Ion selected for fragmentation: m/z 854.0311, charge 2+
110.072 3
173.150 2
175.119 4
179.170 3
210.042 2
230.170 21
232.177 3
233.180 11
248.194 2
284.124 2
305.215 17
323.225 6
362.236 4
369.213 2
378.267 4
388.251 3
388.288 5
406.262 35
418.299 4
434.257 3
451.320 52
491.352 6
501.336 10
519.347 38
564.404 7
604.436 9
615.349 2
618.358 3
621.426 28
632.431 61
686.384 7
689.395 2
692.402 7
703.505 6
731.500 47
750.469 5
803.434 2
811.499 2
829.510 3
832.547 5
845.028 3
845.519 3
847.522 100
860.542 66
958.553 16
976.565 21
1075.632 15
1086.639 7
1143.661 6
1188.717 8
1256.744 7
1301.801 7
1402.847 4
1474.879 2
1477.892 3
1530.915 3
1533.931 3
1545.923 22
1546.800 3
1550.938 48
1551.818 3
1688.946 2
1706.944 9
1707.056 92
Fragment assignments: int. PEG at 284.124 | tag ion at 305.215 | a1 at 378.267 | b1 at 406.262 | y1 at 451.320 | a2 at 491.352 | b2-H2O at 501.336 | b2 at 519.347 | y2 at 564.404 | a3 at 604.436 | y3 at 621.426 | b3 at 632.431 | a4 at 703.505 | b4 at 731.500 | y4 at 750.469 | y5-H2O at 829.510 | a5 at 832.547 | parent-H2O^2 at 845.028 | parent-NH3^2 at 845.519 | y5 at 847.522 | b5 at 860.542 | y6-H2O at 958.553 | y6 at 976.565 | y7 at 1075.632 | b7 at 1086.639 | b8 at 1143.661 | y8 at 1188.717 | b9 at 1256.744 | y9 at 1301.801 | parent at 1707.056
Rank 1: (tmtpro)-TLLVEPEGIK(tmtpro) (confidence 99%)
Monoisotopic mass: 1706.0475 Da; Precursor error: +0.1 ppm; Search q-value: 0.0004; From protein: Alpha-2-macroglobulin (LOC103057914, A0A9F5J5F3); Location: 895-904; Organism: Python bivittatus; Stretches of unproven order: none

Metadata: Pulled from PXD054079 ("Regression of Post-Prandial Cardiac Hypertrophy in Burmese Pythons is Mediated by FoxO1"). Sampled organism(s): Python bivittatus. Conditions of this sample: material: heart ventricle tissue; mixed: pooled feeding timepoints (TMT multiplex). Proteins were cut into peptides with trypsin. Data were collected on Q Exactive HF-X. Note that fragments of known charge are reported as if singly charged.